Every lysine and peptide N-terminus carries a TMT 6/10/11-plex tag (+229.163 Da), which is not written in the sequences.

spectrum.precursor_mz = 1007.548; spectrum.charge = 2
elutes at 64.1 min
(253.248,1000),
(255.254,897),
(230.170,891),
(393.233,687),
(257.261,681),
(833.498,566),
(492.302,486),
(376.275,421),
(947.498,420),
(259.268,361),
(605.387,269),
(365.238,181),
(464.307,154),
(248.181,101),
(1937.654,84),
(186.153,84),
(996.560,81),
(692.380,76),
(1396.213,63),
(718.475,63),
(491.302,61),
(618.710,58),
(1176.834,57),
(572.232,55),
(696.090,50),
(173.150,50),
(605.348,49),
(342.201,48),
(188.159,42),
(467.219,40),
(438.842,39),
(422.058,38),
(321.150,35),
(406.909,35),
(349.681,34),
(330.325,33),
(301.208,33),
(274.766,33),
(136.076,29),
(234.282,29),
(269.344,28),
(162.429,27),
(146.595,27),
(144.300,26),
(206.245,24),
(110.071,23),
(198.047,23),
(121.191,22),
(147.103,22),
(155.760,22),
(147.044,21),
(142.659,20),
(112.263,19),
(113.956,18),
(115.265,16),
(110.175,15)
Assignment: YVLLDYAPGTSNDK, probability 0.99
PTMs: only the fixed ones
Elemental formula: C86[13C]8H146N18[15N]2O28
Theoretical neutral mass: 2013.0825 Da
Intensity explained: 52%
Bond coverage: 11 of 13
Neutral mass: 2013.081 Da
Residues the ladder does not order: P8-T10
Peak annotations: Y immonium at 136.076 | tag ion at 230.170 | int. LLD at 342.201 | a1 at 365.238 | y1 at 376.275 | b1 at 393.233 | a2 at 464.307 | y2 at 491.302 | b2 at 492.302 | int. PGTSND at 572.232 | y3 at 605.348 | b3 at 605.387 | y4 at 692.380 | b4 at 718.475 | b5 at 833.498 | y7 at 947.498 | b6 at 996.560

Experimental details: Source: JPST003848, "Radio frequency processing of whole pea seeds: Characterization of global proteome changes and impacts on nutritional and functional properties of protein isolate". The material is from Lathyrus oleraceus subsp. oleraceus. Sample details: material: seed protein isolate. Protein digestion was performed with trypsin. Instrument for these spectra: Q Exactive.